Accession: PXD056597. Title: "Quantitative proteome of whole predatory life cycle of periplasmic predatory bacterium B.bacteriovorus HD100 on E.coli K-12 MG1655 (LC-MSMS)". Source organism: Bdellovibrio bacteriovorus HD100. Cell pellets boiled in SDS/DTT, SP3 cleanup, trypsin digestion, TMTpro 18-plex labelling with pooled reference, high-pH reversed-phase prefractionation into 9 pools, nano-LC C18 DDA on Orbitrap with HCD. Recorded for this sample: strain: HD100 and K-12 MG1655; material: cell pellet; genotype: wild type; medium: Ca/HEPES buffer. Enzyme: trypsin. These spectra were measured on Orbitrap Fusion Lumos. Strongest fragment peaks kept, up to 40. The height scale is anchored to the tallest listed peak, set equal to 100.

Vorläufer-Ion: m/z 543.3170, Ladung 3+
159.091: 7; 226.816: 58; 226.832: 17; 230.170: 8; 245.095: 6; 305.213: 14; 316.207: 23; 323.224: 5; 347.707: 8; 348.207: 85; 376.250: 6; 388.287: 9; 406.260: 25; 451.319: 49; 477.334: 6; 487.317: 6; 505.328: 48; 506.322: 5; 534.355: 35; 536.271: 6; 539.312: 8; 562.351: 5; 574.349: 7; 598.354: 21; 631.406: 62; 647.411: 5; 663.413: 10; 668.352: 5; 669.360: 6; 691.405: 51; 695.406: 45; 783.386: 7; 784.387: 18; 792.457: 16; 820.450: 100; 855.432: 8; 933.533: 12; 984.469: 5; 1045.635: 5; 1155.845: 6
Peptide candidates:
* (tmtpro)-TVWEIPM(ox)K(tmtpro) - 99%
Chemical formula: C63[13C]14H124N12[15N]4O19S | Monoisotopic mass: 1626.9300 Da | Error: -0.5 ppm | Protein match: Ribonucleoside-diphosphate reductase (nrdA, Q6MLM3) | Residues: 684-691 | Precursor neutral mass: 1626.929 Da
Ion assignments: 820.450 -> b4, 348.207 -> y3(2+), 631.406 -> y3-CH4SO, 691.405 -> b3, 451.319 -> y1, 505.328 -> b2, 695.406 -> y3, 534.355 -> y2-CH4SO, 406.260 -> b1, 316.207 -> y3-CH4SO(2+), 598.354 -> y2, 792.457 -> a4, 305.213 -> intact tag, 933.533 -> b5, 663.413 -> a3, 159.091 -> imm W, 245.095 -> int. PM(ox), 477.334 -> a2, 487.317 -> b2-H2O